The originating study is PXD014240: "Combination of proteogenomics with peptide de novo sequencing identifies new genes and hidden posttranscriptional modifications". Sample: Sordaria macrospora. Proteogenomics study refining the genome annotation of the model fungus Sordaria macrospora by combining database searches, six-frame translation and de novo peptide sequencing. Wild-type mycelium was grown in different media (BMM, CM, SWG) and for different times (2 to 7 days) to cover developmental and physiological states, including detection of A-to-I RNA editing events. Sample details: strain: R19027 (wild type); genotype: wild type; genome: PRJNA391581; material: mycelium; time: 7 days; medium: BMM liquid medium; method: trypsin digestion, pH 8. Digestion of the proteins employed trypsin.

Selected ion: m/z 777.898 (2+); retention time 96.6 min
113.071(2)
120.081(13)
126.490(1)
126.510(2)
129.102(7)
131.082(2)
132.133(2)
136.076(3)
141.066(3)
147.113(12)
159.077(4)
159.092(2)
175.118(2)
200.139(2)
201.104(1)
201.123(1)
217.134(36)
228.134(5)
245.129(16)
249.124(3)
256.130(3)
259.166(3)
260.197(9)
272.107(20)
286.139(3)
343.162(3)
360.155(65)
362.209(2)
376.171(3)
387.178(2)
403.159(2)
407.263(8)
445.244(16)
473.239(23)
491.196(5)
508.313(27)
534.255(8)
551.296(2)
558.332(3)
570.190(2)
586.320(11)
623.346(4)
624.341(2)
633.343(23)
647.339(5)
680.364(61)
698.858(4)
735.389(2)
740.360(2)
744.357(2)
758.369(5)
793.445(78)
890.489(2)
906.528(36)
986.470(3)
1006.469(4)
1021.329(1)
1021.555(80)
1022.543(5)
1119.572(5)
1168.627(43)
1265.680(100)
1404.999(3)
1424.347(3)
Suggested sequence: GTMPFDILGDTFLK
Match confidence: confident, 99%
Modified residues: none | Elemental formula: C72H111N15O21S | Backbone bonds with an ion: 12 of 13 | Source protein: Peptidase A1 domain-containing protein (SMACR_07843, A0A8S8ZLD4) | Protein's organism: Sordaria macrospora
What each peak is:
* 120.081 = F immonium
* 129.102 = y1-H2O
* 131.082 = a2
* 141.066 = b2-H2O
* 147.113 = y1
* 159.077 = b2
* 217.134 = PF-CO internal
* 245.129 = PF internal
* 249.124 = TF internal
* 260.197 = y2
* 272.107 = b3-H2O
* 286.139 = LGD internal
* 360.155 = PFD internal
* 362.209 = TFL internal
* 376.171 = MPF internal
* 407.263 = y3
* 473.239 = PFDI internal
* 491.196 = MPFD internal
* 508.313 = y4
* 586.320 = PFDIL internal
* 623.346 = y5
* 624.341 = y11-H2O^2
* 633.343 = y11^2
* 680.364 = y6
* 698.858 = y12^2
* 793.445 = y7
* 906.528 = y8
* 1021.555 = y9
* 1168.627 = y10
* 1265.680 = y11